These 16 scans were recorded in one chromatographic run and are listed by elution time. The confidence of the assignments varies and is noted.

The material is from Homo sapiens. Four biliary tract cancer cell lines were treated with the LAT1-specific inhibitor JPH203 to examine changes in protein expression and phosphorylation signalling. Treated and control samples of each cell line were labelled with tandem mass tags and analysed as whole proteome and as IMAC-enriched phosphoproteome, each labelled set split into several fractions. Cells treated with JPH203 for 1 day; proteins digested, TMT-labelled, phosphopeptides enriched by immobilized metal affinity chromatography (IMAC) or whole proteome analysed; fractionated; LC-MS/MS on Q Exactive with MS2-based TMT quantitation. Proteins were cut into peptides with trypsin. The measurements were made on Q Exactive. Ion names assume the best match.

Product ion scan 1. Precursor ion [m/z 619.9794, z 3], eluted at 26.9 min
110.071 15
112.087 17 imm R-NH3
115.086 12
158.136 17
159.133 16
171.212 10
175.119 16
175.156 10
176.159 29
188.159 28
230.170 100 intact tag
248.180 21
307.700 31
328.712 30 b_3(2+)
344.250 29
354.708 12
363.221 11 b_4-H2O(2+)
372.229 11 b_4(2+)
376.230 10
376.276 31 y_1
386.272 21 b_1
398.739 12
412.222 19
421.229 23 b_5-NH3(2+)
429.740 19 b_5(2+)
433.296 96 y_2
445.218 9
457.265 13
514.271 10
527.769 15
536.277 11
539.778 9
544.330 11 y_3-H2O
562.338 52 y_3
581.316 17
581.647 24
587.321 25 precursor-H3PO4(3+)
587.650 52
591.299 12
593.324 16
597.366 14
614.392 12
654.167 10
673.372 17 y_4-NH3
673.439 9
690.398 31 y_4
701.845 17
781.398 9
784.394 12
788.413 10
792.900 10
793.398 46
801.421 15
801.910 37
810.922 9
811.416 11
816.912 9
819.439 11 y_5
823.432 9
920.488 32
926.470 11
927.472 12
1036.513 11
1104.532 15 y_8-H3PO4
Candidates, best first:
* (tmt)-RNRSDT(ph)EQEGK(tmt) - fairly high, 90%
* (tmt)-RNRS(ph)DTEQEGK(tmt) - very low, 10%
Molecular formula: C66[13C]8H127N22[15N]2O29P | Bonds covered: 9 of 10 | Source protein: THO complex subunit 5 (THOC5, Q13769) | Protein positions: 25-35 | Species: Homo sapiens | Observed mass: 1856.916 Da

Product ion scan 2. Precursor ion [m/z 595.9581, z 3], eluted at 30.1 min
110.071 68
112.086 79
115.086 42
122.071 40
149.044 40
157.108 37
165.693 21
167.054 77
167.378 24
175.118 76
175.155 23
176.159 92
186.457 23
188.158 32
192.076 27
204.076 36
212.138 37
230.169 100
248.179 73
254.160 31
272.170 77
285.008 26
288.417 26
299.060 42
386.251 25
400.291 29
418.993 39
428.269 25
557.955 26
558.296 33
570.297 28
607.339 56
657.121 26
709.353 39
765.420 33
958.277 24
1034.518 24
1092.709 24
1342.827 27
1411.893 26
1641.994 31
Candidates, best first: no reliable match
Observed mass: 1784.852 Da

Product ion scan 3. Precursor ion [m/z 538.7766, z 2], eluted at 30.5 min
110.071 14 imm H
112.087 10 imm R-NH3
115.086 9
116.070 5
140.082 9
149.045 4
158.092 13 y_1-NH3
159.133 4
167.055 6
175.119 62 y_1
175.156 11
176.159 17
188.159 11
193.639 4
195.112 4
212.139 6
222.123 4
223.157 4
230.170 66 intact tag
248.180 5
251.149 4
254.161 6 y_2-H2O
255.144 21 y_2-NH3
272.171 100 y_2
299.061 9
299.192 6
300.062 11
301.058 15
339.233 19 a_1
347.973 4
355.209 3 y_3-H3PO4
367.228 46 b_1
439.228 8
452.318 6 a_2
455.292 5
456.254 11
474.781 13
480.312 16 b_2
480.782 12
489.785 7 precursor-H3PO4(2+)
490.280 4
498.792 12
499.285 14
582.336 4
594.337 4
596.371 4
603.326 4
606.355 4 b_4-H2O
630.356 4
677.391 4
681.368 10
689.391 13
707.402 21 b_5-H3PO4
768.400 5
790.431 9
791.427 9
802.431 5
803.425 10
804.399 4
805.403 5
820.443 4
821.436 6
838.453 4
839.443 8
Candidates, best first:
* (tmt)-HLGST(ph)PR - fairly high, 90%
* (tmt)-HLGS(ph)TPR - very low, 5%
Molecular formula: C40[13C]4H75N13[15N]O15P | Bonds covered: 4 of 6 | Source protein: Pre-mRNA-splicing factor ATP-dependent RNA helicase PRP16 (DHX38, Q92620) | Protein positions: 283-289 | Species: Homo sapiens | Observed mass: 1075.539 Da

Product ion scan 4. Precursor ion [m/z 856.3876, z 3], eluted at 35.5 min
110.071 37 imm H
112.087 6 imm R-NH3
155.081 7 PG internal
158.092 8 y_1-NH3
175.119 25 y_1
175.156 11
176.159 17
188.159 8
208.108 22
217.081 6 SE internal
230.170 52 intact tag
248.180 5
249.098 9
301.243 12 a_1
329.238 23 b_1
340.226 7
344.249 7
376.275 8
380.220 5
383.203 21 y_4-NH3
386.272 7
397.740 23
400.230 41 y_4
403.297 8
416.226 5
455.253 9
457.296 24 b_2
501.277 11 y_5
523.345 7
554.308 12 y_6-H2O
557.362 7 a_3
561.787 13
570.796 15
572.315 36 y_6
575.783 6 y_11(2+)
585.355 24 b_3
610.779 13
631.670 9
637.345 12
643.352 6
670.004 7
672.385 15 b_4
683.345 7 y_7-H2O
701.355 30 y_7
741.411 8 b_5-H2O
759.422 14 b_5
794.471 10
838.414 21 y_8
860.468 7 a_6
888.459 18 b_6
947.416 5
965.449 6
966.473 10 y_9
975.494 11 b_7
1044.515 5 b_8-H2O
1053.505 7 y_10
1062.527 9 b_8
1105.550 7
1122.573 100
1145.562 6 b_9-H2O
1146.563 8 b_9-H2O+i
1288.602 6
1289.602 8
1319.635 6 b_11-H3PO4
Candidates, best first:
* (tmt)-VQQSSESSTSS(ph)PSQHEATPGAR - medium, 70%
* (tmt)-VQQSSESSTS(ph)SPSQHEATPGAR - very low, 15%
* (tmt)-VQQSSESST(ph)SSPSQHEATPGAR - very low, 5%
Observed mass: 2566.141 Da

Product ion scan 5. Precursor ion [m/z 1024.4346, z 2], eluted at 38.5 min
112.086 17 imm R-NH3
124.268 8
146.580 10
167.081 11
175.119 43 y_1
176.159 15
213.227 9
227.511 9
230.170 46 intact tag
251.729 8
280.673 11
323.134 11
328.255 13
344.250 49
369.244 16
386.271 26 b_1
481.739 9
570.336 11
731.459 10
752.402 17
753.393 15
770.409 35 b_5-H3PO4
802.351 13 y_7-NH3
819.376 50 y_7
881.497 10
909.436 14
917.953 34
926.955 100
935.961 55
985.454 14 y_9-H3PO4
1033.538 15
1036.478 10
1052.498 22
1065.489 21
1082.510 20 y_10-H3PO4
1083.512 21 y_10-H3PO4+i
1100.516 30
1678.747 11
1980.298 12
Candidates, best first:
* (tmt)-RNSNS(ph)PPS(ph)PSSMNQR - medium, 80%
* (tmt)-RNS(ph)NSPPS(ph)PSSMNQR - very low, 10%
Source protein: Interferon regulatory factor 2-binding protein 2 (IRF2BP2, Q7Z5L9) | Protein positions: 453-467 | Species: Homo sapiens | Observed mass: 2046.855 Da

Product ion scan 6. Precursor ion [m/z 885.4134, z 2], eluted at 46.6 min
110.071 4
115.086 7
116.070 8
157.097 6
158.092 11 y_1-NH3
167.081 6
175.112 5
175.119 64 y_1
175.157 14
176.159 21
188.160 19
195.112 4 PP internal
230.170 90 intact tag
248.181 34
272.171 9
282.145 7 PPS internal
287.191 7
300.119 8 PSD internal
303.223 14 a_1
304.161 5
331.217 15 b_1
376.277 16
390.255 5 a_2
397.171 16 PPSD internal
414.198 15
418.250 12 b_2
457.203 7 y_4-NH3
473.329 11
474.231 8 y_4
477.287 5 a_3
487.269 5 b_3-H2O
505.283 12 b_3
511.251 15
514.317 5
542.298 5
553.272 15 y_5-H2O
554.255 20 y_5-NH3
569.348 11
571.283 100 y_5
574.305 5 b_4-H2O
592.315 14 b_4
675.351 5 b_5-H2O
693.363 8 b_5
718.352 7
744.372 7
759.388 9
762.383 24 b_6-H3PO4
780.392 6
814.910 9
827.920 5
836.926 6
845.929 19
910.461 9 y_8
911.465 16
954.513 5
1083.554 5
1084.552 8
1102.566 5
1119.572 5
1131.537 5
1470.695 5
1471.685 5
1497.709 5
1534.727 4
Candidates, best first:
* (tmt)-TSSSTS(ph)PLEPPSDR - high, 98%
Molecular formula: C67[13C]4H118N18[15N]O31P | Bonds covered: 9 of 13 | Source protein: InaD-like protein (PATJ, Q8NI35) | Protein positions: 454-467 | Species: Homo sapiens | Observed mass: 1768.812 Da

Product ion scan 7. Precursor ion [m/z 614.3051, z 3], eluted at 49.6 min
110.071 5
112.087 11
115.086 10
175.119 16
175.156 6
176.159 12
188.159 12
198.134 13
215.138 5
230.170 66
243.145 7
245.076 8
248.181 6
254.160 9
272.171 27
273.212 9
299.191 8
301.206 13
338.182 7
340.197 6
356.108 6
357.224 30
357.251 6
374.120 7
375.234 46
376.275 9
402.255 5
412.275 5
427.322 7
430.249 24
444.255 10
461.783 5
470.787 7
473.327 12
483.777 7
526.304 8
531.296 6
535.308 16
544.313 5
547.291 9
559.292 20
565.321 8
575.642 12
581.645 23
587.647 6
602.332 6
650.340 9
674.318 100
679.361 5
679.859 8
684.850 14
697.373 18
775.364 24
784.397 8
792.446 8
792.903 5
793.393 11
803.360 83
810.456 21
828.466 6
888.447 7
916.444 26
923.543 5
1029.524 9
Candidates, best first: unknown
Observed mass: 1839.893 Da

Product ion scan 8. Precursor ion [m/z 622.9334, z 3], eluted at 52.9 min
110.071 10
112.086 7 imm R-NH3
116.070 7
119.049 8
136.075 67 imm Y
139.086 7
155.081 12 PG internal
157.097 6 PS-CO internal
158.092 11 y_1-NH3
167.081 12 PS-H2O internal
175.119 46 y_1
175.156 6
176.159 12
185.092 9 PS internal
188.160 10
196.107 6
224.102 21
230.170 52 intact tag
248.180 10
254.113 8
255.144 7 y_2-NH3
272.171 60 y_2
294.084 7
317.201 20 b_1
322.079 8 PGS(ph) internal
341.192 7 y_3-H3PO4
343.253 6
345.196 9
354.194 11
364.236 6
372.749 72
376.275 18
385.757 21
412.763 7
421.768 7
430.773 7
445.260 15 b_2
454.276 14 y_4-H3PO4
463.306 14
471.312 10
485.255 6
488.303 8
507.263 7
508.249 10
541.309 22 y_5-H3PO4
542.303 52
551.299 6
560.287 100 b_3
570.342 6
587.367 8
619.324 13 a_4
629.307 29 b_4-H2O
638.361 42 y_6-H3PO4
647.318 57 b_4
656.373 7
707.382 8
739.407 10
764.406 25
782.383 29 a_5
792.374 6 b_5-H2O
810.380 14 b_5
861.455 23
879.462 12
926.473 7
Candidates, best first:
* (tmt)-SQDSYPGS(ph)PSLS(ph)PR - high, 98%
Molecular formula: C70[13C]4H118N19[15N]O32P2 | Bonds covered: 7 of 13 | Source protein: Ran-binding protein 10 (RANBP10, Q6VN20) | Protein positions: 358-371 | Species: Homo sapiens | Observed mass: 1865.778 Da

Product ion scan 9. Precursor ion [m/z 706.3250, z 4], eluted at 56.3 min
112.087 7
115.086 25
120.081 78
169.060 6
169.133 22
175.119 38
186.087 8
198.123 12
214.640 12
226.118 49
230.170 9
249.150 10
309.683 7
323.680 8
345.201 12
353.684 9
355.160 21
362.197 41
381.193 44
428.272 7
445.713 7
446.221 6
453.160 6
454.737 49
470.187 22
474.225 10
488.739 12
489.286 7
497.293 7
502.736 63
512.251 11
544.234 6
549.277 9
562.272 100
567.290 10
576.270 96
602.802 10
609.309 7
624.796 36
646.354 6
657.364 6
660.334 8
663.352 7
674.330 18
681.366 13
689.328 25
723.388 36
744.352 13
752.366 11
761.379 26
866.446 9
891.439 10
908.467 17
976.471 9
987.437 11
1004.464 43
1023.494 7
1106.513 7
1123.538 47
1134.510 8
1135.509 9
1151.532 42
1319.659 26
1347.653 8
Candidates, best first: not identified
Observed mass: 2821.271 Da

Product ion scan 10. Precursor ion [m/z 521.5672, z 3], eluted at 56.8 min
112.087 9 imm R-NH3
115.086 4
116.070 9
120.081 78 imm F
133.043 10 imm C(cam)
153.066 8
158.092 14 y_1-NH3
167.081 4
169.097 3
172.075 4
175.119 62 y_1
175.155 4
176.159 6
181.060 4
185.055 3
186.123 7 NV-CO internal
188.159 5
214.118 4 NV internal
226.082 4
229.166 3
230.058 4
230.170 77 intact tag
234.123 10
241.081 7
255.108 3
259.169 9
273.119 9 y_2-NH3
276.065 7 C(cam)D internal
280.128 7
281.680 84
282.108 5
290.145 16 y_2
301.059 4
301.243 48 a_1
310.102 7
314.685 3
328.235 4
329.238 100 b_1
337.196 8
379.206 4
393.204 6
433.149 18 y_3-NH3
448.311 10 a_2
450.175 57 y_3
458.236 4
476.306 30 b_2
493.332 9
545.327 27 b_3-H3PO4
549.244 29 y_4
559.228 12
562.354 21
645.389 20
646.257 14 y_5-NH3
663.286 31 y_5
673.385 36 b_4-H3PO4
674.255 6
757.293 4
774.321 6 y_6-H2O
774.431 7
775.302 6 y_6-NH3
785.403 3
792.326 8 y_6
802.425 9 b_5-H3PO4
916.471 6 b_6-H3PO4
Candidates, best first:
* (tmt)-VFS(ph)QENVC(cam)DR - high, 99%
Molecular formula: C59[13C]4H101N17[15N]O24PS | Bonds covered: 8 of 9 | Source protein: CRACD-like protein (CRACDL, Q6NV74) | Protein positions: 111-120 | Species: Homo sapiens | Observed mass: 1561.680 Da

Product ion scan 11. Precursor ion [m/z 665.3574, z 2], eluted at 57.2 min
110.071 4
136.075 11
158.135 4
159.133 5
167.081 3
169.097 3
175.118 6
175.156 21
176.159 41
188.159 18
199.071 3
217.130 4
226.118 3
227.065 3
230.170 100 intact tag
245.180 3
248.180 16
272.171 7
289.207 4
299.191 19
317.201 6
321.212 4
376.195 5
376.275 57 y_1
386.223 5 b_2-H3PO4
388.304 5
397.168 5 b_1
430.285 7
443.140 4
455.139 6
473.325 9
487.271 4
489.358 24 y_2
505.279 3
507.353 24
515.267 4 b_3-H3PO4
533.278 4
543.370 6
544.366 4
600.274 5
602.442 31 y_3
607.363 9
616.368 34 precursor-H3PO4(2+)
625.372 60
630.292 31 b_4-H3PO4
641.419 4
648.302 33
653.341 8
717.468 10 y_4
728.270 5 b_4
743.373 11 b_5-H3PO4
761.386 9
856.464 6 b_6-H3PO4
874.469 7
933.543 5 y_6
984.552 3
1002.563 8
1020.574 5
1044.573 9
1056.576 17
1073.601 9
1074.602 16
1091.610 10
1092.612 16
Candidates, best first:
* (tmt)-S(ph)SEDIIK(tmt) - fairly high, 90%
* (tmt)-S(ph)SEDILK(tmt) - very low, 10%
Molecular formula: C49[13C]8H99N10[15N]2O21P | Bonds covered: 5 of 6 | Observed mass: 1328.700 Da

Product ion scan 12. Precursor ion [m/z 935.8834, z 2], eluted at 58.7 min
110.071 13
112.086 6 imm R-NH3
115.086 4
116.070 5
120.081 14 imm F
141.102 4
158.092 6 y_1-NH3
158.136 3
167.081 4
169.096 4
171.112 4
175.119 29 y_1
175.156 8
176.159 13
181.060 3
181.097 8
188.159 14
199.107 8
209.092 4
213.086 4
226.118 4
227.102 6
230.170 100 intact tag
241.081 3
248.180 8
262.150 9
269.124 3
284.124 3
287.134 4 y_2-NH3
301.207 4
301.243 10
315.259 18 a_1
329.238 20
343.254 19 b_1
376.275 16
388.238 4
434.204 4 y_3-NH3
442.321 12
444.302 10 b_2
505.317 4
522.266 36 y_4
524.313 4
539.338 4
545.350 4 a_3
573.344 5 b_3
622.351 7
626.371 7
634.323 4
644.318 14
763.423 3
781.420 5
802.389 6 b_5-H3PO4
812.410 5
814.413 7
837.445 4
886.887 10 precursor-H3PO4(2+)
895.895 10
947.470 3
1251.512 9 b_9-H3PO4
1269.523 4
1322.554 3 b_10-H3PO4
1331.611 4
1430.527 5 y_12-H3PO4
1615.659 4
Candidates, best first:
* (tmt)-LTES(ph)C(cam)C(cam)SSDAFER - medium, 65%
* (tmt)-LTESC(cam)C(cam)S(ph)SDAFER - very low, 25%
* (tmt)-LTESC(cam)C(cam)SS(ph)DAFER - very low, 10%
Source protein: TATA element modulatory factor (TMF1, P82094) | Protein positions: 313-325 | Species: Homo sapiens | Observed mass: 1869.752 Da

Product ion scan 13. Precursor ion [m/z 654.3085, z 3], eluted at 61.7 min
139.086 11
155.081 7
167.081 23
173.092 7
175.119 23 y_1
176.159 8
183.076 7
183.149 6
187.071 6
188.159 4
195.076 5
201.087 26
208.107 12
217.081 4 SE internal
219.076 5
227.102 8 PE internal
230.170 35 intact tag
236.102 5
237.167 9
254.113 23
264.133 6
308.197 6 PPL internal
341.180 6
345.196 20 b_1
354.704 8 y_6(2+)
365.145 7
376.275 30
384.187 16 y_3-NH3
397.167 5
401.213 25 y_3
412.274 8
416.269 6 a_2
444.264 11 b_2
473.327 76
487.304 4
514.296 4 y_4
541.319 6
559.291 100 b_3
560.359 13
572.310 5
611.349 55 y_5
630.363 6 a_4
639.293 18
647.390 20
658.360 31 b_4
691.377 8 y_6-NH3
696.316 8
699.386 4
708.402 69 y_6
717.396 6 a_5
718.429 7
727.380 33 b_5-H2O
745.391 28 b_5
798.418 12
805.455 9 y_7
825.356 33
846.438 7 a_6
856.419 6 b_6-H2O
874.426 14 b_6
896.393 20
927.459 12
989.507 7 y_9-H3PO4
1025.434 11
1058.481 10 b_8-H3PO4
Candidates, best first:
* (tmt)-DVDVSEDS(ph)PPPLPER - high, 99%
Molecular formula: C78[13C]4H131N19[15N]O33P | Bonds covered: 12 of 14 | Source protein: Tyrosine-protein phosphatase non-receptor type 12 (PTPN12, Q05209) | Protein positions: 666-680 | Species: Homo sapiens | Observed mass: 1959.904 Da

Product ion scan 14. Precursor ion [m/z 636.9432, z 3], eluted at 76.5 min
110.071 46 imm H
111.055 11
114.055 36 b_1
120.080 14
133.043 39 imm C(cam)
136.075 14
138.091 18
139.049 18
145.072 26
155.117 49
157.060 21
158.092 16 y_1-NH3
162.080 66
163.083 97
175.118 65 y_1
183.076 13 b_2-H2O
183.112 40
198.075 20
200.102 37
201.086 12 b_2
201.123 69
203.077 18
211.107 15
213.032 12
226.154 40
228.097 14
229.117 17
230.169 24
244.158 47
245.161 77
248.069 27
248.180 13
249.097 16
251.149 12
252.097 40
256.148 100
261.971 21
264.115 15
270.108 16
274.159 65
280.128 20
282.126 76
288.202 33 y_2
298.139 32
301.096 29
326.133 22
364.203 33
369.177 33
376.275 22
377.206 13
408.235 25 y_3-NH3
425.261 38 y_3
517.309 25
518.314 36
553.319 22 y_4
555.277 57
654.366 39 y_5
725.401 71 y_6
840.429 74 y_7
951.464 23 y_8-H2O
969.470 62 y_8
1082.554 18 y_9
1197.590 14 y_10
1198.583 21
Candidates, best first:
* (ac)-ASC(cam)AS(ph)IDIEDATQHLR - fairly high, 90%
* (ac)-AS(ph)C(cam)ASIDIEDATQHLR - very low, 5%
Molecular formula: C74H122N23O32PS | Bonds covered: 12 of 15 | Source protein: Enhancer of mRNA-decapping protein 4 (EDC4, Q6P2E9) | Protein positions: 2-17 | Species: Homo sapiens | Observed mass: 1907.808 Da

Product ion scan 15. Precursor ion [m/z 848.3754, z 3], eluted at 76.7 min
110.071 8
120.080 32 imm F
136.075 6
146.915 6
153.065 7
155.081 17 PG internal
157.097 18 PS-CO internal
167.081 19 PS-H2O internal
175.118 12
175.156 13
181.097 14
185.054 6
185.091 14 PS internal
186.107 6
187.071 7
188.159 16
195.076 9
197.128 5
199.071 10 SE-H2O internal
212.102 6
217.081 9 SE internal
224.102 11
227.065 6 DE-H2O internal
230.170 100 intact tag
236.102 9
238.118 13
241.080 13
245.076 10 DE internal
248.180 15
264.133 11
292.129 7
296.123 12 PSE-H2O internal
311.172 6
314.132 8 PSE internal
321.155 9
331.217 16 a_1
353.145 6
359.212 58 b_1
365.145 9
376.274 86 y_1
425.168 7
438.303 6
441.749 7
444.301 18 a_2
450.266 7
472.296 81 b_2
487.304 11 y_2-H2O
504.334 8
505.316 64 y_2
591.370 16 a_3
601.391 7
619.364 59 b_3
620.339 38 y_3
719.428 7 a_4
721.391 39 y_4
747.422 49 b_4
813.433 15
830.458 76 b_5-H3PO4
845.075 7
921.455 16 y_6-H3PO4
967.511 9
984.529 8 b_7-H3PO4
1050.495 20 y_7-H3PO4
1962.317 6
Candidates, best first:
* (tmt)-ELFQT(ph)PGPSEES(ph)MTDEK(tmt) - fairly high, 95%
Molecular formula: C97[13C]8H167N21[15N]2O43P2S | Bonds covered: 8 of 16 | Source protein: Proliferation marker protein Ki-67 (MKI67, P46013) | Protein positions: 1107-1123 | Species: Homo sapiens | Observed mass: 2542.104 Da

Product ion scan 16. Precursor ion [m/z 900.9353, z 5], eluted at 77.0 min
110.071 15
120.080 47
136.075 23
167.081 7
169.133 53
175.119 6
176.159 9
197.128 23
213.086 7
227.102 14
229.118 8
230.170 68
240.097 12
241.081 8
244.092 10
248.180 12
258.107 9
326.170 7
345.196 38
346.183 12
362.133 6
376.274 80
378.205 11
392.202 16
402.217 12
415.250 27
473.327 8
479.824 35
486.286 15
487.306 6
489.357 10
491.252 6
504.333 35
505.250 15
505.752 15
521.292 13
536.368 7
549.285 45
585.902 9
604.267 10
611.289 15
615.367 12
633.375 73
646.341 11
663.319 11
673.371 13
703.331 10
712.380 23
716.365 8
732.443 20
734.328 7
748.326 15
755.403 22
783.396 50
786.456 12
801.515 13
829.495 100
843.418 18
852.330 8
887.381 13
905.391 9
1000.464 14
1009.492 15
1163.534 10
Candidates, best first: unknown
Observed mass: 4499.640 Da